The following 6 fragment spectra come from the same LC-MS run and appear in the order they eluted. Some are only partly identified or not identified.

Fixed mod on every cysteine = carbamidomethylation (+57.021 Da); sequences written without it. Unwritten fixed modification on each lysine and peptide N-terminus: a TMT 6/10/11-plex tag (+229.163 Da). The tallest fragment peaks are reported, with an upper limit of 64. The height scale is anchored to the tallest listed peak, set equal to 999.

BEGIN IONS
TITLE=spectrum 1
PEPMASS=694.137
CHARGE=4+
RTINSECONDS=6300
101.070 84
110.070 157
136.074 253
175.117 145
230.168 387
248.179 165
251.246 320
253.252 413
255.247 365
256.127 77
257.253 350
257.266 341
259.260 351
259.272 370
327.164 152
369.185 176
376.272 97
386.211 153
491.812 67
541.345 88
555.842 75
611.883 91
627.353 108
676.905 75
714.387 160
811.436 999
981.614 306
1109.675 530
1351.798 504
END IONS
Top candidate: KAVSHQLEYVYSVPSAAVPNR (prob. 90%)
Formula: C120[13C]8H203N31[15N]2O35
Protein's organism: Mytilus galloprovincialis
Observed mass: 2772.519 Da
Cleavage: one end was not made by the enzyme
Order not fixed by the main ion series: K1-H5, Y9-V13, A16-V18, P19-N20
Peaks accounted for: y8 = 811.436, b6 = 1109.675, b8 = 1351.798, intact tag = 230.168, b5 = 981.614, imm Y = 136.074, y3-17 = 369.185, y7 = 714.387, imm H = 110.070, y3 = 386.211, int. PSAA = 327.164, y1 = 175.117, y6 = 627.353, b7^2 = 611.883, imm Q = 101.070, int. PSA = 256.127

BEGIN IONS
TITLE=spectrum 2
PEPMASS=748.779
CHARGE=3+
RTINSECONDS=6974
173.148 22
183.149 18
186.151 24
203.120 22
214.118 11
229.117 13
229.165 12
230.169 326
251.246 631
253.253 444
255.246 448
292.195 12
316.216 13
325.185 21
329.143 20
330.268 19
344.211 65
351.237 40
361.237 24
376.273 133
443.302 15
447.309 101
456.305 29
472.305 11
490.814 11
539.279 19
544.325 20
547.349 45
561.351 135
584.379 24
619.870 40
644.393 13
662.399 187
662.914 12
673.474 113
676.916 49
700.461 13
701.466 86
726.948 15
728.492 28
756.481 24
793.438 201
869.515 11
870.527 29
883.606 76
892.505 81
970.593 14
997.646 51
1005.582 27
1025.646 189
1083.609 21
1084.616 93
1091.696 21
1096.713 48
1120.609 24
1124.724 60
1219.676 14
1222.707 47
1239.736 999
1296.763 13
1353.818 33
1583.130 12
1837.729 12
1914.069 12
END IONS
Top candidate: NKPINVDIVMTNAK (prob. 75%)
Observed mass: 2243.315 Da
Peaks accounted for: b7 = 1239.736, intact tag = 230.169, y5 = 793.438, b5 = 1025.646, y4 = 662.399, y3 = 561.351, y1 = 376.273, a2 = 673.474, y2 = 447.309, b2 = 701.466, y6 = 892.505, b1 = 344.211, a5 = 997.646, b8^2 = 676.916, b7-17 = 1222.707, b2^2 = 351.237, b4^2 = 456.305, y7 = 1005.582, y8 = 1120.609, int. PIN = 325.185, int. NVD = 329.143, y3-17 = 544.325, int. PINVD = 539.279, y9 = 1219.676, a1 = 316.216, int. DI = 229.117, y4-18 = 644.393, int. NV = 214.118

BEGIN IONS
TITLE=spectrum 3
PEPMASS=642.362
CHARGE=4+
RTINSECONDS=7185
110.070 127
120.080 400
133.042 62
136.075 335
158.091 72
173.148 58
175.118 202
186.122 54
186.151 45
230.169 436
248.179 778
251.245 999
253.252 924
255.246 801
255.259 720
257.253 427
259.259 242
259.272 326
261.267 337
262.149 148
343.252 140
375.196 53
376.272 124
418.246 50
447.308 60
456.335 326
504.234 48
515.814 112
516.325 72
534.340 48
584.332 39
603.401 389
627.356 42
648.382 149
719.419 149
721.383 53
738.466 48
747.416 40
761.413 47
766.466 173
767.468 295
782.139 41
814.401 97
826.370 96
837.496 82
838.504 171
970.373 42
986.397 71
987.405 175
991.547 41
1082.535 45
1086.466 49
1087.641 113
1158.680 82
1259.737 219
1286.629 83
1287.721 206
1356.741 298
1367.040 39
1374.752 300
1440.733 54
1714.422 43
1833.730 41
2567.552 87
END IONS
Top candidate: KISQN[+0.9840]GAESFINVANSAK (prob. 98%)
Formula: C104[13C]12H191N26[15N]3O35
Protein's organism: Mytilus galloprovincialis
Observed mass: 2565.419 Da
Order not fixed by the main ion series: K1-N5, I11-V13
Peaks accounted for: intact tag = 230.169, imm F = 120.080, b9 = 1374.752, b9-18 = 1356.741, b8 = 1287.721, y4 = 648.382, y5 = 719.419, y1 = 376.272, b6 = 1087.641, b5^2 = 515.814, b7 = 1158.680, y3-18 = 516.325, y2 = 447.308, y3 = 534.340, b10^2 = 761.413

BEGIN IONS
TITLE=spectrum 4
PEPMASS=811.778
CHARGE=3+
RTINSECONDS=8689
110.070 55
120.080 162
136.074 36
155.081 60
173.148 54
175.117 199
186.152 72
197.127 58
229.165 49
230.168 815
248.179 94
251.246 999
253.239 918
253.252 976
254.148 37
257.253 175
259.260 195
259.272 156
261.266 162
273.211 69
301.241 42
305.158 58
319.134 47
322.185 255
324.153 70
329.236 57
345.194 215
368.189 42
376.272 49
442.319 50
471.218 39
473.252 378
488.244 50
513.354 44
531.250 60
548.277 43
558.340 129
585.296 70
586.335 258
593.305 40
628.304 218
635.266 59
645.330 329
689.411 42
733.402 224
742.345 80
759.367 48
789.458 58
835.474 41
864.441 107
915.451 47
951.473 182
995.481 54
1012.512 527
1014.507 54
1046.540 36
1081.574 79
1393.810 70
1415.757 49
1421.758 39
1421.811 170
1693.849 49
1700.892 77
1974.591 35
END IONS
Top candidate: N[+0.9840]QIFMSLKPGVNPPEFR (prob. 99%)
Formula: C106[13C]8H179N25[15N]2O29S
Protein's organism: Mytilus galloprovincialis
Observed mass: 2432.312 Da
Order not fixed by the main ion series: L7-K8, P9-V11, P14-E15
Peaks accounted for: intact tag = 230.168, y9 = 1012.512, b2 = 473.252, y5 = 645.330, b3 = 586.335, y2 = 322.185, b4 = 733.402, y5-17 = 628.304, b1 = 345.194, y1 = 175.117, b6 = 951.473, b8 = 1421.811, imm F = 120.080, a3 = 558.340, b5 = 864.441, y6-17 = 742.345, a8 = 1393.810, int. PPE = 324.153, y4-17 = 531.250, y2-17 = 305.158, y9-17 = 995.481, y6 = 759.367, y4 = 548.277, int. PGVN = 368.189, int. MSLK = 689.411, int. PPEF = 471.218, int. PGV = 254.148, b7-18 = 1046.540

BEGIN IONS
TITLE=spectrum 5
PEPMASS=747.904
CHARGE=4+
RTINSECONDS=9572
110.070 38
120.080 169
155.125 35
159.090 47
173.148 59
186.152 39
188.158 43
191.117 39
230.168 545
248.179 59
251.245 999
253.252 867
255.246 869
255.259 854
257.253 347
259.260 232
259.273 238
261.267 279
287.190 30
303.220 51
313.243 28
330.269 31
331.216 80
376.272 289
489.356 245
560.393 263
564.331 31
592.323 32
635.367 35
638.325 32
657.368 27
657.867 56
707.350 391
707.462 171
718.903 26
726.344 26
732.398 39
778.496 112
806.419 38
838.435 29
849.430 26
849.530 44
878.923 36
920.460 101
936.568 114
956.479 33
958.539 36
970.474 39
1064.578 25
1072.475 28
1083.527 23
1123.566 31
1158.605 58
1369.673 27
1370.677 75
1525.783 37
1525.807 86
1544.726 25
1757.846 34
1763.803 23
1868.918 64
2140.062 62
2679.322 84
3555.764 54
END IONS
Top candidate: TNFDVNWKPDNQISAAFALK, carrying a sodium ion in place of a proton (+21.982 Da) at an undetermined site (prob. 90%)
Protein's organism: Mytilus galloprovincialis
Observed mass: 2987.587 Da
Peaks accounted for: intact tag = 230.168, b4 = 707.350, y1 = 376.272, y3 = 560.393, y2 = 489.356, y4 = 707.462, imm F = 120.080, y7 = 936.568, y5 = 778.496, b6 = 920.460, y12 = 1525.807, b1 = 331.216, b14 = 2140.062, a1 = 303.220, imm W = 159.090, y6 = 849.530, b12^2 = 970.474, b8^2 = 732.398, b5 = 806.419, b3 = 592.323, a3 = 564.331, b10^2 = 849.430

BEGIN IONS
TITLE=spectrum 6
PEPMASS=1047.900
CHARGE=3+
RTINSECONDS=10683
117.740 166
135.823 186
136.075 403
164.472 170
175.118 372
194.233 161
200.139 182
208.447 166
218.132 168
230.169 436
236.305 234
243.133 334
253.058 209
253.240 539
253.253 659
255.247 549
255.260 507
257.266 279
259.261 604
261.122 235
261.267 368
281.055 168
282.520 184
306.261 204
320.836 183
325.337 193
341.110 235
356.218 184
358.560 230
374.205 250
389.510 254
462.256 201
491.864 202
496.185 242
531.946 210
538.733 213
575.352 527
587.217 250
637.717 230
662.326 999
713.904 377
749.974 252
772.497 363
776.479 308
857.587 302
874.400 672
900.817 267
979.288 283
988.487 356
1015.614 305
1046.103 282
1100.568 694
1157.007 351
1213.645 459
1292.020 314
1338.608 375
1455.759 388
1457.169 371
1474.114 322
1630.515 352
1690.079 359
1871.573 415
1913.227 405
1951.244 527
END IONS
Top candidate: KGQLYTYNPYIEIIIPN[+0.9840]MENIR (prob. 90%)
Formula: C139[13C]8H231N31[15N]2O40S
Observed mass: 3140.678 Da
Order not fixed by the main ion series: K1-Q3, L4-T6, Y7-N8, P9-Y10, I11-E12, P16-N17, M18-I21
Peaks accounted for: y5 = 662.326, y9 = 1100.568, y7 = 874.400, b6^2 = 575.352, y10 = 1213.645, intact tag = 230.169, imm Y = 136.075, y12 = 1455.759, b8^2 = 713.904, y1 = 175.118, b3 = 772.497, y16-17^2 = 988.487, int. PYI = 374.205, int. IEI = 356.218

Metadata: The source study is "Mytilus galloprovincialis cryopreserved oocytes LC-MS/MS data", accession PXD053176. Species sampled: Mytilus galloprovincialis. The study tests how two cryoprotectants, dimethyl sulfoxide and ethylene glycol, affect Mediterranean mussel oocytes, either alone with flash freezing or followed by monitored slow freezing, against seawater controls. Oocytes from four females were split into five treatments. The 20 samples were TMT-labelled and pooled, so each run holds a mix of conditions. Protein extraction, acetone precipitation, TCEP reduction, iodoacetamide alkylation, trypsin digestion, TMT10plex labelling, multiplexing and pre-fractionation into 8 fractions; LC-ESI-MS/MS on an LTQ Orbitrap Elite. The sample: material: oocytes; multiplexed conditions: seawater control, DMSO 1.5 M, ethylene glycol 1.5 M, each cryoprotectant with flash freezing or monitored slow freezing; fraction: 7. Proteins were digested with trypsin. The instrument used was LTQ Orbitrap Elite.